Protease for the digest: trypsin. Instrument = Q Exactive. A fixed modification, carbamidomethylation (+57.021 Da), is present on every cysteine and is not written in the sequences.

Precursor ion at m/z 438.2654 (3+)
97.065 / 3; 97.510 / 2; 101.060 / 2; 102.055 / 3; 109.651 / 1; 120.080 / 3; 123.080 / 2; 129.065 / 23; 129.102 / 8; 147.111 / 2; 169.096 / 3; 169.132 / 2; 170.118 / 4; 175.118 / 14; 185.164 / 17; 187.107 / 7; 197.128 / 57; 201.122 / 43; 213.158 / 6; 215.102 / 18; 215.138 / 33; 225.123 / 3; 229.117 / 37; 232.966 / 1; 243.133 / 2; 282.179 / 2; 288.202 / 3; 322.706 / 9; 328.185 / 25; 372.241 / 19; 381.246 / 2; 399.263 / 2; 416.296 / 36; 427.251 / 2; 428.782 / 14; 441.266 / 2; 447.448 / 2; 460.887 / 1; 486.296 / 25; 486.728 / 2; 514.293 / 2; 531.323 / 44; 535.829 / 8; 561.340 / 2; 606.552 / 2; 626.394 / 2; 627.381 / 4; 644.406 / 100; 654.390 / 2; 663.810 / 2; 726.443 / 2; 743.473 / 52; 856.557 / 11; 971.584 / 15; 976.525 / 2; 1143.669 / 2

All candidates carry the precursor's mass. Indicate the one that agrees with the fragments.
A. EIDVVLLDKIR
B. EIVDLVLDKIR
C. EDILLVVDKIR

B

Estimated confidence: 99%
Fragment matches: {"y1": 175.118, "y2": 288.202, "y3": 416.296, "y4": 531.323, "y5": 644.406, "y5 2+": 322.706, "y6": 743.473, "y6 2+": 372.241, "y7": 856.557, "y7 2+": 428.782, "y8": 971.584, "y8 2+": 486.296, "y9 2+": 535.829, "b2": 243.133, "y4-NH3": 514.293, "y5-H2O": 626.394, "y5-NH3": 627.381, "y6-NH3": 726.443, "b2-H2O": 225.123, "a1": 102.055, "a2": 215.138, "internal IV-CO": 185.164, "internal VD-CO": 187.107, "internal DL-CO": 201.122, "internal IV": 213.158, "internal VD": 215.102, "internal DL": 229.117, "internal IVD": 328.185, "internal VDLV": 427.251, "internal IVDL": 441.266}